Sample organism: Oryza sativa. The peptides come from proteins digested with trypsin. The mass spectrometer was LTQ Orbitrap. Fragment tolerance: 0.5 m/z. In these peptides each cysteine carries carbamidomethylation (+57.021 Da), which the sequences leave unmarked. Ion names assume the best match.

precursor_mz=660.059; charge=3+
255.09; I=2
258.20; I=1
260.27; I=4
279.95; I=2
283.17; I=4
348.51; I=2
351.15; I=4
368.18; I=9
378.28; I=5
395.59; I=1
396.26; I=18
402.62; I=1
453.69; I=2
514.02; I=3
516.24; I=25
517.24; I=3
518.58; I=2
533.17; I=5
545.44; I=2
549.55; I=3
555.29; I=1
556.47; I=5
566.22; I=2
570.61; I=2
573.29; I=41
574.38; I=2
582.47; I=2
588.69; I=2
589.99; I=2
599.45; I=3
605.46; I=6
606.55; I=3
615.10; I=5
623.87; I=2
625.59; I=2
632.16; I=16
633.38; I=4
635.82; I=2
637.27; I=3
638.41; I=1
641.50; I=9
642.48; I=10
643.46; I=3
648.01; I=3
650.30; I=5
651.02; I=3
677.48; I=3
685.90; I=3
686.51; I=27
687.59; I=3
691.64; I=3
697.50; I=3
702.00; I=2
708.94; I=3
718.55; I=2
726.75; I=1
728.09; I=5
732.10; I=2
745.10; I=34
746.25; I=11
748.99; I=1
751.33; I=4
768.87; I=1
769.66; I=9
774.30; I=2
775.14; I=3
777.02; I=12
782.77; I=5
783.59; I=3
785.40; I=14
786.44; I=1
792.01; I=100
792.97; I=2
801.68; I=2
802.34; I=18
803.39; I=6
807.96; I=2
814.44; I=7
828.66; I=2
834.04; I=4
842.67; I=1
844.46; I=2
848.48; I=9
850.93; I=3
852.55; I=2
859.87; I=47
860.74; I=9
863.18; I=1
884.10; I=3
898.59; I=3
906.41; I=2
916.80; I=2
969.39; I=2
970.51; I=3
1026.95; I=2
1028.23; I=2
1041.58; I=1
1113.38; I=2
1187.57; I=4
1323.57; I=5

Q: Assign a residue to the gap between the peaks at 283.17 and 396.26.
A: The difference is 113.09, which corresponds to leucine or isoleucine (L/I), residue mass 113.08.

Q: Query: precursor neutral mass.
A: The calculation (m/z − 1.00728) × 3 returns 1977.155 Da.

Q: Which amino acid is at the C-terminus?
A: Lysine (K).

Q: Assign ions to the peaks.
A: 260.27 y2 +LK, 769.66 y7, 906.41 y8 +H, 1187.57 y11 +PAI, 792.01 y15(2+), 848.48 y16(2+) +I, 884.10 y17(2+) +A, 641.50 y19(3+) +PG, 283.17 b4, 396.26 b5 +I, 697.50 b15(2+), 802.34 b17(2+) +PI, 859.87 b18(2+) +D, 378.28 b5-H2O, 368.18 a5

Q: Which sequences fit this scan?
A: GPGAIPIGKPAIHPSPIDLK
Est. probability: 0.99
Next best: none

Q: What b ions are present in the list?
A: b4, b5, b15, b17 and b18.

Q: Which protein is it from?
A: Pyrophosphate--fructose 6-phosphate 1-phosphotransferase subunit alpha (P0410E11.122, B9G0G9), residues 493 to 512.